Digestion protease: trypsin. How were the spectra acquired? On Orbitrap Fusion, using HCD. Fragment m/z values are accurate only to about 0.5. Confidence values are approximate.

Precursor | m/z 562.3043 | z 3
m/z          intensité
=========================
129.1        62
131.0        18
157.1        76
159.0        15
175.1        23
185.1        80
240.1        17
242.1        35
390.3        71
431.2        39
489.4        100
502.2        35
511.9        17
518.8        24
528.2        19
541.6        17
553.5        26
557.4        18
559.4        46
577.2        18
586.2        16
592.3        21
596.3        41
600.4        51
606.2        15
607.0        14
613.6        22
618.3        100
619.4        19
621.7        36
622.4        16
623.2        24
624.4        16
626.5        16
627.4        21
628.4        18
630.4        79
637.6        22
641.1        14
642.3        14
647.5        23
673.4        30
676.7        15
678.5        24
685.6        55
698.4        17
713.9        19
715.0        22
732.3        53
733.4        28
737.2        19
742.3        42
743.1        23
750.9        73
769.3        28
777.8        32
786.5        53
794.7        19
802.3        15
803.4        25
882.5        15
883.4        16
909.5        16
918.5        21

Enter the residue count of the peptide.
Peptide length = 16 residues.

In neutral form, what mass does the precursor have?
Using (m/z − 1.00728) × 3, the mass is 1683.891 Da.

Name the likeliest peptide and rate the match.
LALQKGGVDANEVNTR
How sure: 99%
Lower-ranked matches: -

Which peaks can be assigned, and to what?
175.1 → y1
390.3 → y3
489.4 → y4
618.3 → y5
732.3 → y6
803.4 → y7
918.5 → y8
630.4 → y12^2
750.9 → y14^2
786.5 → y15^2
185.1 → b2
882.5 → b9
157.1 → y1-18 or a2
619.4 → y5 M+1
733.4 → y6 M+1

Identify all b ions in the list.
b2 and b9.

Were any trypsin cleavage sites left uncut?
Missed cleavage count: 1; located after K5.

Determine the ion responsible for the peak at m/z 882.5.
m/z 882.5 corresponds to b9, i.e. the first 9 residues (LALQKGGVD), charge 1+.

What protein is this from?
Tetratricopeptide repeat family protein (N4G62_09390, A0ABU5LQM0, Sphingomonas sanguinis), residues 373 to 388.